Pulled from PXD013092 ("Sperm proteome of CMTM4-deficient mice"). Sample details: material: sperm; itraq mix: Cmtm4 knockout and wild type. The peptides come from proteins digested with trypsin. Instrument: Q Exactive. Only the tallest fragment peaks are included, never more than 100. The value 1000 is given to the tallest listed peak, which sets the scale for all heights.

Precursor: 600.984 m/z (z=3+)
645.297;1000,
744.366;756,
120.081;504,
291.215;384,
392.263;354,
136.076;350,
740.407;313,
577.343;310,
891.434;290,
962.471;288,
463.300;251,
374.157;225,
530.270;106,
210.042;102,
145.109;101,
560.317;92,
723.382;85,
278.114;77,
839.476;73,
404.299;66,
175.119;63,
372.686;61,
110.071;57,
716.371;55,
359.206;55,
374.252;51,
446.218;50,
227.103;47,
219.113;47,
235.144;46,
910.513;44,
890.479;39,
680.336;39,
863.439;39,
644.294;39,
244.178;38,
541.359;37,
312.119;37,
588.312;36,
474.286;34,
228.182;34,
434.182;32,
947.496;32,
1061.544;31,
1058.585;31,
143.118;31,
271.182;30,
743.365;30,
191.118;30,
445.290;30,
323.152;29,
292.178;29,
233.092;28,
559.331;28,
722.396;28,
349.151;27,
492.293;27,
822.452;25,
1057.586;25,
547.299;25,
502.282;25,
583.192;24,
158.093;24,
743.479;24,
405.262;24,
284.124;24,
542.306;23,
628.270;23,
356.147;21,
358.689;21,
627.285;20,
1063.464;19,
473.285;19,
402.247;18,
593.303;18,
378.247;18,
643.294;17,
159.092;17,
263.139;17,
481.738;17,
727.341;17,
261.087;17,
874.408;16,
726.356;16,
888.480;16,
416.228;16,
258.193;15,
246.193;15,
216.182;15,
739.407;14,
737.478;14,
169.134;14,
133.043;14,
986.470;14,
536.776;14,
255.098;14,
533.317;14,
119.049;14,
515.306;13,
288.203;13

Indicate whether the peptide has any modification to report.
Yes. To be listed: an iTRAQ 4-plex tag on the N-terminus and an iTRAQ 4-plex tag on K14.

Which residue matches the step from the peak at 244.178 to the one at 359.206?
A gap of 115.028 fits aspartate (D), residue mass 115.027.

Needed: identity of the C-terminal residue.
It is lysine (K).

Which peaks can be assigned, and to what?
645.297 (b5); 744.366 (b6); 120.081 (imm. F); 291.215 (y1); 392.263 (y2); 136.076 (imm. Y); 740.407 (y5); 577.343 (y4); 891.434 (b7); 962.471 (b8); 463.300 (y3); 530.270 (b4); 145.109 (intact tag); 560.317 (y4-NH3); 723.382 (y5-NH3); 278.114 (internal YN); 839.476 (y6); 716.371 (a6); 359.206 (b2); 374.252 (y2-H2O); 219.113 (internal FA); 235.144 (internal VY-CO); 910.513 (y7); 863.439 (a7); 244.178 (b1); 1061.544 (b9); 1058.585 (y8 isotope); 191.118 (internal FA-CO); 445.290 (y3-H2O); 559.331 (y4-H2O); 722.396 (y5-H2O); 349.151 (internal YNA); 822.452 (y6-NH3); 1057.586 (y8); 628.270 (b5-NH3); 627.285 (b5-H2O); 263.139 (internal VY); 727.341 (b6-NH3); 874.408 (b7-NH3); 726.356 (b6-H2O); 416.228 (b3); 216.182 (a1)

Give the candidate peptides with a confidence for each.
[iTRAQ4plex]-VDGNDVFAVYNATK[iTRAQ4plex]
Probability correct: 0.99
Lower-ranked matches: none

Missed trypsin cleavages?
Zero.

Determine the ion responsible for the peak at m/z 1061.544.
You are looking at b9 at m/z 1061.544, which corresponds to the first 9 residues (VDGNDVFAV), charge 1+.

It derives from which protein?
2-oxoisovalerate dehydrogenase subunit alpha, mitochondrial (Bckdha, P50136), residues 295 to 308.

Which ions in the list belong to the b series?
b1, b2, b3, b4, b5, b6, b7, b8 and b9.